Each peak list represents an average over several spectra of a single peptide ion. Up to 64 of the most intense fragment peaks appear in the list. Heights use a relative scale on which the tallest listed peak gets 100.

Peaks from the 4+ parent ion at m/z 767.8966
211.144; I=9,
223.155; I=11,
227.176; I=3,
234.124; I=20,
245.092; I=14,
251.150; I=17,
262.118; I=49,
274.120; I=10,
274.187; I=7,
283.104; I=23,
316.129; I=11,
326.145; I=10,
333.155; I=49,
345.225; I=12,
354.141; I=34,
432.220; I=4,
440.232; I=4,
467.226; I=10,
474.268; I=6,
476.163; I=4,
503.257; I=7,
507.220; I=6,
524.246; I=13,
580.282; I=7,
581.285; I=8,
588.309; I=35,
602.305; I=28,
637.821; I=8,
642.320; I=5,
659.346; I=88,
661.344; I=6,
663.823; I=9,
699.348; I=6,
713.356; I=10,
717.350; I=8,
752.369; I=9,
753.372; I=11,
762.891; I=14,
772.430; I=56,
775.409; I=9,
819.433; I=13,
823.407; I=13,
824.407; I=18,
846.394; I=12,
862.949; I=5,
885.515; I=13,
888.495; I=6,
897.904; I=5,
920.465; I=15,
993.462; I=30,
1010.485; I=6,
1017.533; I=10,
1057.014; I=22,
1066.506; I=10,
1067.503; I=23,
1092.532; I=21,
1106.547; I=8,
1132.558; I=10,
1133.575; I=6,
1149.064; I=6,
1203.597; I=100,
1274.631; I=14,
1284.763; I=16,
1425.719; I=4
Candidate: LADRGYVLEN[Deamidated]GHVVLSDTGDALLANEAVR
Assignment confidence: 99%
Mods: deamidation on N10 | Chemical formula: C132H214N38O46 | Monoisotopic mass: 3067.5574 Da | Bonds covered: 18 of 28 | Protein match: High-affinity branched-chain amino acid transport ATP-binding protein LivF (livF, P22731) | Protein's organism: Escherichia coli | Order not fixed by the main ion series: L1-V7, G11-H12, T18-D20, V28-R29
Annotation:
274.187,y2
345.225,y3
474.268,y4
588.309,y5
642.320,y6-NH3
659.346,y6
663.823,b12++
713.356,b13++
762.891,b14++
772.430,y7
775.409,b7
819.433,b15++
862.949,b16++
885.515,y8
888.495,b8
920.465,b17++
1017.533,b9
1057.014,b20++
1092.532,b21++
1132.558,b10
1133.575,b10 isotope
1149.064,b22++
1425.719,b13

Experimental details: The sample was obtained from Escherichia coli. The peptide ions were fragmented by HCD.